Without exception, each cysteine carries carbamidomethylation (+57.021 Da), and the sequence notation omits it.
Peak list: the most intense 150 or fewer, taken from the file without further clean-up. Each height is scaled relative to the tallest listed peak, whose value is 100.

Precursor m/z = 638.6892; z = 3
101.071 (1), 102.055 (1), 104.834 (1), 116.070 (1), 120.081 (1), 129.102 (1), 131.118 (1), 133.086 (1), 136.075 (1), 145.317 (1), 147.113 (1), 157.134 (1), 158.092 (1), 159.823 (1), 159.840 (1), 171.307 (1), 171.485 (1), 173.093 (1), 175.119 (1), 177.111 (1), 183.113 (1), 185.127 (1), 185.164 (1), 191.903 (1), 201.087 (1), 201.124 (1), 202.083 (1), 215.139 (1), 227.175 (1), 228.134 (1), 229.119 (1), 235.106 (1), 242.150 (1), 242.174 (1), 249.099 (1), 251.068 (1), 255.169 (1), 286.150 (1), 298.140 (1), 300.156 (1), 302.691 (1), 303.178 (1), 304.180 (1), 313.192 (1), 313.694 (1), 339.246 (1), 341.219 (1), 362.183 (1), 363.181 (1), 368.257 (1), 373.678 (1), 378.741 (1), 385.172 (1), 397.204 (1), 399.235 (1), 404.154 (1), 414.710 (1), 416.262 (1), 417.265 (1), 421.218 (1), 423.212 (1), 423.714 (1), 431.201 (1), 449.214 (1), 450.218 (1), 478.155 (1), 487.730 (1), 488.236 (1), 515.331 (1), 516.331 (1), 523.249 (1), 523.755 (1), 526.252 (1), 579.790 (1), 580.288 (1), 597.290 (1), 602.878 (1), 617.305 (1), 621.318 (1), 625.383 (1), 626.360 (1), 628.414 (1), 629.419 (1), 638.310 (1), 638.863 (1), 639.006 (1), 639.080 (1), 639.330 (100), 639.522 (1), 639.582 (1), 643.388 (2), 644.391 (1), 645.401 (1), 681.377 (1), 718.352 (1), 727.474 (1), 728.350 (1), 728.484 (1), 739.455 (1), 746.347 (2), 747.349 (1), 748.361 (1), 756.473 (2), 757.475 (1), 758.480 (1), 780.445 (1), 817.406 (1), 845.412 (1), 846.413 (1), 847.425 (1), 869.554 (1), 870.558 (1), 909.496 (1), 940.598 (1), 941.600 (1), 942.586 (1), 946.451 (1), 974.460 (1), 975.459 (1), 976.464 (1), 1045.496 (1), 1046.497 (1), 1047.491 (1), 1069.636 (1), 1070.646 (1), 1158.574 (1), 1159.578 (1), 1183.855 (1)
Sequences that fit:
  (-17.03)-QHLSPAEVEAILQVIQR [confident, 99%]
Molecular formula: C85H140N24O26; Theoretical neutral mass: 1913.0371 Da; Share of listed intensity explained: 23%; Bond coverage: 14 of 16; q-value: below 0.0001; Neutral mass: 1913.046 Da; Residues whose order the peaks leave open: Q1-H2, P5-A6
Fragment annotation: 175.119 [y1 +R] | 303.178 [y2 +Q] | 416.262 [y3 +I] | 515.331 [y4 +V] | 643.388 [y5 +Q] | 756.473 [y6 +L] | 378.741 [y6(2+)] | 869.554 [y7 +I] | 940.598 [y8 +A] | 1069.636 [y9 +E] | 249.099 [b2 +(-17.03)-QH] | 362.183 [b3 +L] | 449.214 [b4 +S] | 617.305 [b6 +PA] | 746.347 [b7 +E] | 373.678 [b7(2+)] | 845.412 [b8 +V] | 423.212 [b8(2+)] | 974.460 [b9 +E] | 487.730 [b9(2+)] | 1045.496 [b10 +A] | 523.249 [b10(2+)] | 1158.574 [b11 +I] | 579.790 [b11(2+)] | 158.092 [y1-NH3] | 286.150 [y2-NH3] | 399.235 [y3-NH3] | 626.360 [y5-NH3] | 431.201 [b4-H2O] | 421.218 [a4] | 718.352 [a7] | 157.134 [internal AI-CO] | 173.093 [internal AE-CO] | 183.113 [internal LS-H2O] | 185.127 [internal AI] | 201.087 [internal AE] | 201.124 [internal LS] | 227.175 [internal IL] | 228.134 [internal QV] | 229.119 [internal EV] | 242.150 [internal LQ] | 298.140 [internal PAE] | 300.156 [internal AEV] | 341.219 [internal LQV] | 385.172 [internal SPAE] | 526.252 [internal PAEVE] | 597.290 [internal PAEVEA] | 101.071 [imm Q] | 102.055 [imm E] | 304.180 [y2 M+1] | 417.265 [y3 M+1] | 423.714 [b8(2+) M+1] | 450.218 [b4 M+1] | 488.236 [b9(2+) M+1] | 516.331 [y4 M+1] | 523.755 [b10(2+) M+1] | 580.288 [b11(2+) M+1] | 644.391 [y5 M+1] | 747.349 [b7 M+1] | 757.475 [y6 M+1] | 758.480 [y6 M+2] | 846.413 [b8 M+1] | 870.558 [y7 M+1] | 941.600 [y8 M+1] | 975.459 [b9 M+1] | 976.464 [b9 M+2] | 1046.497 [b10 M+1] | 1047.491 [b10 M+2] | 1070.646 [y9 M+1] | 1159.578 [b11 M+1]

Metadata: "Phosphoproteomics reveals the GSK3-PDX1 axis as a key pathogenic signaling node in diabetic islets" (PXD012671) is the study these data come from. The study's record names Homo sapiens and Mus musculus. Conditions of this sample: material: pancreatic islets. Proteins were digested with trypsin. Acquisition details: instrument Q Exactive, fragmentation HCD.